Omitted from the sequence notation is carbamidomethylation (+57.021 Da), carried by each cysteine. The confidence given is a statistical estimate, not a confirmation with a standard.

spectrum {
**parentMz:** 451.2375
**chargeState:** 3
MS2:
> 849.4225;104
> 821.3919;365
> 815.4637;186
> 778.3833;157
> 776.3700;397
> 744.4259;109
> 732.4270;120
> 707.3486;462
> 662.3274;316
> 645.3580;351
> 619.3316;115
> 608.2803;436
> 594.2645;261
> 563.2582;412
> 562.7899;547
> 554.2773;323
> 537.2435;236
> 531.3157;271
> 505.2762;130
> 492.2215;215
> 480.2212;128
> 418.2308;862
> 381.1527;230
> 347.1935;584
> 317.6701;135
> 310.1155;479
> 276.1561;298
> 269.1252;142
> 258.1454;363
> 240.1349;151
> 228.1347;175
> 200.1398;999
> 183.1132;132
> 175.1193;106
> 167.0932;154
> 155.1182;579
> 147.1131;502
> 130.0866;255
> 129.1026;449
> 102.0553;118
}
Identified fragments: {"147.1131": "y1+", "276.1561": "y2+", "645.3580": "y5+", "562.7899": "y9++", "228.1347": "b2+", "594.2645": "b5+", "707.3486": "b6+", "129.1026": "y1-H2O+", "130.0866": "y1-NH3+", "258.1454": "y2-H2O+", "554.2773": "y9-NH3++", "200.1398": "a2+", "480.2212": "int. KS(ph)AL", "102.0553": "immonium E"}
Rank 1: QVKS(ph)ALQLQEK (prob. 99%)
Formula: C55H99N16O21P
Error: -0.1 ppm
Measured neutral mass: 1350.691 Da
Order not fixed by the main ion series: Q1-V2, K3-A5, Q7-Q9

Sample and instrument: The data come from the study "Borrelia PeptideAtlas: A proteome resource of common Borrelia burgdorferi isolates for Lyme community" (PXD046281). The material is from Borreliella burgdorferi. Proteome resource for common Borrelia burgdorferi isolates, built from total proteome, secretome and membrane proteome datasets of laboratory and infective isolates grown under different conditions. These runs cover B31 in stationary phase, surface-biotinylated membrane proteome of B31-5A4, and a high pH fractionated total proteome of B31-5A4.